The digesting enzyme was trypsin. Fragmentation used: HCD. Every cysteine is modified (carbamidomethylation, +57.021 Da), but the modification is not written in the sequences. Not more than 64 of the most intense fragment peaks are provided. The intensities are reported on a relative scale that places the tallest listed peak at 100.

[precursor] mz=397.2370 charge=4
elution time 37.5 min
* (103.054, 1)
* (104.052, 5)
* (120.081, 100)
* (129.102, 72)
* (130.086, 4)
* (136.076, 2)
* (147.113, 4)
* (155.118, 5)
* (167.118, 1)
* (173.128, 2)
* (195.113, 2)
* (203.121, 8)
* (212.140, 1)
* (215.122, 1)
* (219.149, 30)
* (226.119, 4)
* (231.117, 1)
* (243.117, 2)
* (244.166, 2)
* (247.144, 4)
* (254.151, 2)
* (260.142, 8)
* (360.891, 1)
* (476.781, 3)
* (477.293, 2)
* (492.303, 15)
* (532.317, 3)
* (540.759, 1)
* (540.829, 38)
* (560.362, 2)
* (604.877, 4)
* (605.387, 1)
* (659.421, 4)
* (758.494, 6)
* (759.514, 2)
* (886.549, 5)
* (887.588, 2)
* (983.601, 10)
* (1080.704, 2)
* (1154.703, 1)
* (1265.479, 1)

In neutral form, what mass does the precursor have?
With 1.00728 as the proton mass, (m/z − 1.00728) × 4 = 1584.919 Da.

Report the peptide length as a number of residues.
The peptide is 14 residues long.

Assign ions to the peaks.
imm(M) at 104.052, imm(F) at 120.081, y_1-H2O at 129.102, y_1-NH3 at 130.086, y_1 at 147.113, int(PP-CO) at 167.118, int(PP) at 195.113, int(VM-CO) at 203.121, a_2 at 219.149, int(PQ) at 226.119, int(VM) at 231.117, b_2 at 247.144, int(MK) at 260.142, y_10+++ at 360.891, y_9++ at 492.303, y_10-NH3++ at 532.317, y_10++ at 540.829, y_11++ at 604.877, y_6 at 659.421, y_7 at 758.494, y_8 at 886.549, y_9 at 983.601

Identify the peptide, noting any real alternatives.
FVMKPPQVVRVGTK (secure, 99%)

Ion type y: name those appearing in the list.
y1, y6, y7, y8, y9, y10 and y11.

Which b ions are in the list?
b2.